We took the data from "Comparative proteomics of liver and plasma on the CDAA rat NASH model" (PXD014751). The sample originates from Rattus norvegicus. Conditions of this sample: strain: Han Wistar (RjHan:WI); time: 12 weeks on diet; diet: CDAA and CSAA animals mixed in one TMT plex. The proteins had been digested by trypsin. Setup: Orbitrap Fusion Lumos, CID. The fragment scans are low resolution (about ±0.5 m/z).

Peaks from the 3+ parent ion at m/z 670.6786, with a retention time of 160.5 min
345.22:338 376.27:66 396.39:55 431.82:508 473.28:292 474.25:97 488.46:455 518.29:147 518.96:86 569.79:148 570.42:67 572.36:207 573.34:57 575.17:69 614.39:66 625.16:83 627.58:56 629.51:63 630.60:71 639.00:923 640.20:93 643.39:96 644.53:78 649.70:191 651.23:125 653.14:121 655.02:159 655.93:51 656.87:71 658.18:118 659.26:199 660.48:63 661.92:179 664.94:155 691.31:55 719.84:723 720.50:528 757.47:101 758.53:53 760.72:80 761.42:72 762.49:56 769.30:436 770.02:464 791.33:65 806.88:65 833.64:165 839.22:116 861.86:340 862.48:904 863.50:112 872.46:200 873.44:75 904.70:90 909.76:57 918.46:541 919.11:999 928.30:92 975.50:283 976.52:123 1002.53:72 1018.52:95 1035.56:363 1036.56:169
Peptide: (+229.16)-C(+57.02)TSVNAIYDNAVQGLR
ID confidence: 99%
Runners-up: -
Mods: a TMT 6/10/11-plex tag on the N-terminus and carbamidomethylation on C1 | Elemental formula: C82[13C]4H141N24[15N]O28S | Error: -3.2 ppm | Backbone bonds with an ion: 11 of 15 | Observed mass: 2009.014 Da | Peptide ends: one end was not made by the enzyme | Order not fixed by the main ion series: C1-N5
Peak identities: 345.22 = y3, 473.28 = y4, 572.36 = y5, 643.39 = y6, 757.47 = y7, 872.46 = y8, 1035.56 = y9, 518.29 = y9++, 791.33 = b5, 862.48 = b6, 975.50 = b7, 569.79 = b8++, 719.84 = b11++, 769.30 = b12++, 833.64 = b13++, 861.86 = b14++, 918.46 = b15++, 1018.52 = y9-NH3, 760.72 = y14++ or b12-H2O++, 664.94 = precursor-H2O+++, 474.25 = y4 M+1, 573.34 = y5 M+1, 758.53 = y7 M+1, 863.50 = b6 M+1, 873.44 = y8 M+1, 976.52 = b7 M+1, 1036.56 = y9 M+1